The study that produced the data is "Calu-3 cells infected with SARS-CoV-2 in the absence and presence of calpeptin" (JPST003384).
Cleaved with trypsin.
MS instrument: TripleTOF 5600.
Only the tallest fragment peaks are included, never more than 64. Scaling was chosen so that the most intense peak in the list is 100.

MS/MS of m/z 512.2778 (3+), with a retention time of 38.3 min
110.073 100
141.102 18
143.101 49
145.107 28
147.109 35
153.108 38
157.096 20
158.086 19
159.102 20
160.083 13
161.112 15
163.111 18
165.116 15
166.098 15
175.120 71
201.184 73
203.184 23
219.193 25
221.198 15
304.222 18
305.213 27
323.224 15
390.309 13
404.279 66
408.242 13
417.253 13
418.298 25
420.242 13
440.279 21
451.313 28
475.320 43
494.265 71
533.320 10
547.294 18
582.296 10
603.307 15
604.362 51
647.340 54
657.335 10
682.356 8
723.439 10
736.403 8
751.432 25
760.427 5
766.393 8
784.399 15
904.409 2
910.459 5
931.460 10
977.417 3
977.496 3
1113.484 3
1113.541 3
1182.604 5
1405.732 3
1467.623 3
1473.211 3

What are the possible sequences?
(itraq8)-VAEFHTELER (confidence 0.99)

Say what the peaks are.
imm. H 110.073
y1 175.120
cleaved tag 305.213
b1 404.279
y3 417.253
b2 475.320
b3 604.362
y5 647.340
a4 723.439
b4 751.432
y6-H2O 766.393
y6 784.399
y7 931.460
y9-H2O 1113.541

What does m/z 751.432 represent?
The signal at m/z 751.432 is annotated b4: the first 4 residues (VAEF), charge 1+.

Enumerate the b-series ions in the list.
b1, b2, b3 and b4.